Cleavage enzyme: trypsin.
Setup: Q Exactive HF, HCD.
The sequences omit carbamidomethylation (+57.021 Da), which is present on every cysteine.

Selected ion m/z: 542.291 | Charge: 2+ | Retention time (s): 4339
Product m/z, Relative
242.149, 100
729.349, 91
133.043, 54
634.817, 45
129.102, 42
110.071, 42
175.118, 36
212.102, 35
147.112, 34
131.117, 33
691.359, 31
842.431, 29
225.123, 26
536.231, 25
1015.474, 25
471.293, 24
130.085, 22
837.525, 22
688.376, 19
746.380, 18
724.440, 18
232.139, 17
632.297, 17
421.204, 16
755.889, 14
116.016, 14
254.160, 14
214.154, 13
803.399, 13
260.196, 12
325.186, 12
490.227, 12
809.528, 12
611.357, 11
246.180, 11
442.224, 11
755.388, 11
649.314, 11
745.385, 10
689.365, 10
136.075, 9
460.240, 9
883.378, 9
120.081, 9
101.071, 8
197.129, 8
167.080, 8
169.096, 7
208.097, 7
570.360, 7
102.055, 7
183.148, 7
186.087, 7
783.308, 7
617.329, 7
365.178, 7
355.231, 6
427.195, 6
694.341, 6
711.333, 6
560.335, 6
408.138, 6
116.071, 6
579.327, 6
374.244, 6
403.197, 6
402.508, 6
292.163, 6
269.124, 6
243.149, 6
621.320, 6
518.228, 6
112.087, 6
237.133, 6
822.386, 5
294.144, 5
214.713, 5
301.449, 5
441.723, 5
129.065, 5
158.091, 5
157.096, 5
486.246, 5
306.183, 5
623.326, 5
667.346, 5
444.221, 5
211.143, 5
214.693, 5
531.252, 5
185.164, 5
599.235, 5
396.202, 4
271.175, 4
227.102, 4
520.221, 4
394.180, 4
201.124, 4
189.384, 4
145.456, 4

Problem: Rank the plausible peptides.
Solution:
#1 LQLPTSPDGR (confidence 0.99)

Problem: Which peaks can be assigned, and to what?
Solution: 175.118: y1 +R; 232.139: y2 +G; 444.221: y4 +PD; 531.252: y5 +S; 632.297: y6 +T; 729.349: y7 +P; 365.178: y7^2; 842.431: y8 +L; 242.149: b2 +LQ; 355.231: b3 +L; 158.091: y1-NH3; 427.195: y4-NH3; 711.333: y7-H2O; 225.123: b2-NH3; 214.154: a2; 101.071: imm Q; 112.087: imm R-NH3
Probable co-eluting peptide: KYEDICPSTHNMDVPNIK (4+), giving 147.112: y1; 260.196: y2; 292.163: b2; 421.204: b3; 471.293: y4; 536.231: b4; 570.360: y5; 649.314: b5